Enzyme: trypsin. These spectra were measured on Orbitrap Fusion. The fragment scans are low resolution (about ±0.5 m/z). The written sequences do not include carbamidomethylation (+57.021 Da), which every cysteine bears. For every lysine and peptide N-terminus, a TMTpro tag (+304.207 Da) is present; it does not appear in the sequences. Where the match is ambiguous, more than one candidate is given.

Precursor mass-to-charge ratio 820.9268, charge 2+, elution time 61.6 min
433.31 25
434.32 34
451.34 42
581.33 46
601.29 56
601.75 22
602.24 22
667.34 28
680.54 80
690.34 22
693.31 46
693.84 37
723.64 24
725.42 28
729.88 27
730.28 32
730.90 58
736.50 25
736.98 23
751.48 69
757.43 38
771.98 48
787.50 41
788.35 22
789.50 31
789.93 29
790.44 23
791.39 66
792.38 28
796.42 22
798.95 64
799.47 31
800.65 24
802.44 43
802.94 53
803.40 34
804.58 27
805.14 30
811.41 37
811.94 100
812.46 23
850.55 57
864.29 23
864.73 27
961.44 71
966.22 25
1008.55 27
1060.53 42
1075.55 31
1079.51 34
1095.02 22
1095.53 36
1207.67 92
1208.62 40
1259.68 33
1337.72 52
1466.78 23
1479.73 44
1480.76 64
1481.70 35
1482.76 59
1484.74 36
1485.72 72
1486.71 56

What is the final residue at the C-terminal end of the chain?
R (arginine).

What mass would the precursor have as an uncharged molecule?
A neutral mass of 1639.839 Da follows from (m/z − 1.00728) × 2.

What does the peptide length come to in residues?
It has 12 residues.

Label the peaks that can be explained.
- 433.31: y3
- 434.32: b1
- 581.33: b2
- 680.54: b3
- 690.34: y6
- 751.48: b4
- 791.39: y7
- 792.38: y7 M+1
- 811.94: precursor-H2O²⁺
- 850.55: b5
- 961.44: y9
- 1008.55: b7
- 1060.53: y10
- 1079.51: b8
- 1207.67: y11
- 1337.72: b10
- 1466.78: b11

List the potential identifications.
  EFVAVTGAEEER - 0.99

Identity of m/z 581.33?
m/z 581.33 is assigned as b2, that is, the first 2 residues (EF), charge 1+.